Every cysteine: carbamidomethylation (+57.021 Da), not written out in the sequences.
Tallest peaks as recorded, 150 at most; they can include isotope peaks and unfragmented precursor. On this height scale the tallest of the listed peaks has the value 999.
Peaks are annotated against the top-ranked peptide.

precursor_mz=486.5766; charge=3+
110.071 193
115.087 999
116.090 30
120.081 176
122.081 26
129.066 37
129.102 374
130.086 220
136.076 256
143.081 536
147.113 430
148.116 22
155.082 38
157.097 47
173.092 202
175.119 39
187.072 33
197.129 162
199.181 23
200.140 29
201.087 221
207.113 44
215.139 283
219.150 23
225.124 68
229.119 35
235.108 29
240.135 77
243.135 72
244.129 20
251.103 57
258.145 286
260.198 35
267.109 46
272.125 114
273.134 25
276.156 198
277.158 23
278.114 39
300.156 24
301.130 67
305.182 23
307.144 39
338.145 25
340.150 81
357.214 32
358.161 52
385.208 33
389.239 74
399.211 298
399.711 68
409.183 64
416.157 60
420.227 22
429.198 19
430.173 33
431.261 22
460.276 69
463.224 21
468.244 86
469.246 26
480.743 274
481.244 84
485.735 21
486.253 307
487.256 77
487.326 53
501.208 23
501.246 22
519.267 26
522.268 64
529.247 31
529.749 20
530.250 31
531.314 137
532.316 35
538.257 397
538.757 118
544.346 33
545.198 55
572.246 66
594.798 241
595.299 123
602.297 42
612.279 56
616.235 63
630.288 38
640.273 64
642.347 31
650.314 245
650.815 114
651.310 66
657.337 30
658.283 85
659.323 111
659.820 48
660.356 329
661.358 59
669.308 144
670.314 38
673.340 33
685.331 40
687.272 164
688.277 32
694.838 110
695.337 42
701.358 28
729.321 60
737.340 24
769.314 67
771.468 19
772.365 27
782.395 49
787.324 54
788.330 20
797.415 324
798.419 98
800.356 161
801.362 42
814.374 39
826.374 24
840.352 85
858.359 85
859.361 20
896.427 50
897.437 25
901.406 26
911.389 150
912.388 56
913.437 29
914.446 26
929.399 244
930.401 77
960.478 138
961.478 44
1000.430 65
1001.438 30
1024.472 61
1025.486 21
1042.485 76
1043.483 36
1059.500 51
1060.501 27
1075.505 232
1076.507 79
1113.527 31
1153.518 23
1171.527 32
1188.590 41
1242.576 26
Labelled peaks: 175.119 [y1 +R]; 612.279 [y5]; 669.308 [y6 +G]; 782.395 [y7 +I]; 896.427 [y8 +N]; 1059.500 [y9 +Y]; 530.250 [y9++]; 157.097 [b2 +VG]; 1042.485 [y9-NH3]; 129.102 [a2]; 258.145 [a3]; 110.071 [Imm-H]; 136.076 [Imm-Y]; 670.314 [y6 M+1]; 897.437 [y8 M+1]; 1043.483 [y9-NH3 M+1]; 1060.501 [y9 M+1]
Sequences that fit:
#1 VGEIYNIGGHNER - 90%
Elemental formula: C62H96N20O21
Explained intensity: 13%
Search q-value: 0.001

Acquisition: Proteins were digested with trypsin. Measured on Orbitrap Exploris 480 (HCD).